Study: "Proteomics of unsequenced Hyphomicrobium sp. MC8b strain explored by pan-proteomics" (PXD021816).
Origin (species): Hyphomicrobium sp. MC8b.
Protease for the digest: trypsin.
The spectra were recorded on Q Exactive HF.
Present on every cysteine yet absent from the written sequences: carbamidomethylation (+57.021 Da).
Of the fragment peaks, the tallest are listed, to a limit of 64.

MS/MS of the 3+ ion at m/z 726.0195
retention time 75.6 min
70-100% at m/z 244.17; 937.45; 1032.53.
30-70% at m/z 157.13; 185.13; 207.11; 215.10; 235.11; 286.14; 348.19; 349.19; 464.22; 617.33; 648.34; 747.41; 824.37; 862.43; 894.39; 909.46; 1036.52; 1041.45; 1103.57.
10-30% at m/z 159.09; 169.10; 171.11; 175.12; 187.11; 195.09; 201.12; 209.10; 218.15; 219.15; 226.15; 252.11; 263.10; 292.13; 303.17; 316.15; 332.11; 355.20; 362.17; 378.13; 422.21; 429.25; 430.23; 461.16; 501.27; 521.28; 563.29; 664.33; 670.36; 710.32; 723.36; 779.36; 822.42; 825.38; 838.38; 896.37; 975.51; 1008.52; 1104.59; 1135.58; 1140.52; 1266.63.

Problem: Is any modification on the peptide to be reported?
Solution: Nope.

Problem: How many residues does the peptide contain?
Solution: 21 amino acid residues.

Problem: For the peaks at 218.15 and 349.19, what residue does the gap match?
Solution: The gap equals 131.04 and corresponds to methionine (M), which has a residue mass of 131.04.

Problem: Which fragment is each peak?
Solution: 187.11 (a2), 201.12 (y2-NH3), 215.10 (b2), 218.15 (y2), 252.11 (internal-GHG), 286.14 (b3), 316.15 (internal-DTV), 332.11 (internal-DDT), 349.19 (y3), 362.17 (internal-VFD), 378.13 (internal-FDD), 464.22 (y4), 563.29 (y5), 664.33 (y6), 710.32 (b7), 779.36 (y7), 824.37 (b9), 894.39 (y8), 909.46 (a10), 937.45 (b10), 1036.52 (b11), 1041.45 (y9), 1135.58 (b12), 1140.52 (y10)

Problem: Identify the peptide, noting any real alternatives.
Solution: VDAMVGHGGLVVFDDTVDMAK (0.99)
Probable second peptide in the scan: LAYAGLDVFAGEPK [z=2] - 185.13 (b2), 244.17 (y2), 348.19 (b3), 430.23 (y4), 501.27 (y5), 648.34 (y6), 862.43 (y8), 975.51 (y9), 1032.53 (y10), 1103.57 (y11), 1266.63 (y12)